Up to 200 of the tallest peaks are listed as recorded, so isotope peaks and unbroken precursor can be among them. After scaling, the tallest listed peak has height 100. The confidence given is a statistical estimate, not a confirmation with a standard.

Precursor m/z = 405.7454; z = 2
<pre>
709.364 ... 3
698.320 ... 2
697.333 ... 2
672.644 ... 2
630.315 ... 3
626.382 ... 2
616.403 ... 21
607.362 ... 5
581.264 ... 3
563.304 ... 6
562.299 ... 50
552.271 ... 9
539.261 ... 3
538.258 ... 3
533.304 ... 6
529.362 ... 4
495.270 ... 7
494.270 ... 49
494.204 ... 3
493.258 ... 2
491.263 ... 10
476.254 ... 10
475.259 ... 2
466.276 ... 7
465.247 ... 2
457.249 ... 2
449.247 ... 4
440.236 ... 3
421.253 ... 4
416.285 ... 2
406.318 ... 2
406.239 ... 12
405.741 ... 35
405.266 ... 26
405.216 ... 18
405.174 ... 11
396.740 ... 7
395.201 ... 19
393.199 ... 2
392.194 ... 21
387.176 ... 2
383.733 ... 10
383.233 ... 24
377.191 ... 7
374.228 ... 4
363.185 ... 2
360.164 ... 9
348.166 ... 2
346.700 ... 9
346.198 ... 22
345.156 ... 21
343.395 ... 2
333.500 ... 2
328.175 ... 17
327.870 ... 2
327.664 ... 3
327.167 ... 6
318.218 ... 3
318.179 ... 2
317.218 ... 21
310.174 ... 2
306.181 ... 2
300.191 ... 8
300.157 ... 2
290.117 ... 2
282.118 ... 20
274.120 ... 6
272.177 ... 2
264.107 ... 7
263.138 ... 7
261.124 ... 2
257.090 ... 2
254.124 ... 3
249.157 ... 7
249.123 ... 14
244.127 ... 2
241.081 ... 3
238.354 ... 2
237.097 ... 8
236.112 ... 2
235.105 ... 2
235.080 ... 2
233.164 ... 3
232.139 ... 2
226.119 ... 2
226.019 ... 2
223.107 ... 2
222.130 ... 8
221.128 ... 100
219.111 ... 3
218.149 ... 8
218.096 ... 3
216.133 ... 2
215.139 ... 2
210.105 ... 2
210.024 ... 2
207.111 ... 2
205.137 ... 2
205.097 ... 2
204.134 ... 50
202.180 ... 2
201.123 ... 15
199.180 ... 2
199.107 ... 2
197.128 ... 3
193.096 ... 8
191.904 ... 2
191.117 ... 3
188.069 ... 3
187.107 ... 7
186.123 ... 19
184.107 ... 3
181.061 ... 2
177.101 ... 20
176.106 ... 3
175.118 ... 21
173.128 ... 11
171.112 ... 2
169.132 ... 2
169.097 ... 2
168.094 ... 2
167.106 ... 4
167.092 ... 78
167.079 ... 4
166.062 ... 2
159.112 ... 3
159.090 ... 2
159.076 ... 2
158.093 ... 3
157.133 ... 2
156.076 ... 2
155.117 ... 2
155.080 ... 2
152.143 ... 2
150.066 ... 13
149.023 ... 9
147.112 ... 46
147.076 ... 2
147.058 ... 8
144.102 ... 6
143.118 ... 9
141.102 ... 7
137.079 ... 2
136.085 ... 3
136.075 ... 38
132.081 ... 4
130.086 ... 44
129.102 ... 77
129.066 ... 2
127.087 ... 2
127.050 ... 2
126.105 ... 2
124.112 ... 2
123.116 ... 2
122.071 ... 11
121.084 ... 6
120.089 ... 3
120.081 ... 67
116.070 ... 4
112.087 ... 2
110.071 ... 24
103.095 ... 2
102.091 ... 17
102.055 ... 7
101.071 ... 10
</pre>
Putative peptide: [Carbamidomethyl]-HSLVLGK (60%); H[Carbamidomethyl]SLVLGK (25%)
Localization is not certain.
Annotated peaks, assuming the first:
- imm H, 110.071
- y1-H2O, 129.102
- y1-NH3, 130.086
- y1, 147.112
- a1, 167.092
- a1 M+1, 168.094
- y2-H2O, 186.123
- y2-NH3, 187.107
- y2, 204.134
- y2 M+1, 205.137
- a2, 254.124
- b2-H2O, 264.107
- b2, 282.118
- y3-NH3, 300.191
- y3, 317.218
- b3-H2O, 377.191
- b3, 395.201
- precursor-H2O^2, 396.740
- precursor^2, 405.741
- y4, 416.285
- a4, 466.276
- b4-H2O, 476.254
- b4, 494.270
- b4 M+1, 495.270
- y5, 529.362
- b5, 607.362
- y6, 616.403

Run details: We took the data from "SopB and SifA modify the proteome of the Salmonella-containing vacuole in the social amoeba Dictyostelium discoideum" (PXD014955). Organisms in this study: Dictyostelium discoideum and Salmonella enterica subsp. enterica serovar Typhimurium str. 14028S. Digestion protease: trypsin. Instrument = Q Exactive; fragmentation = HCD.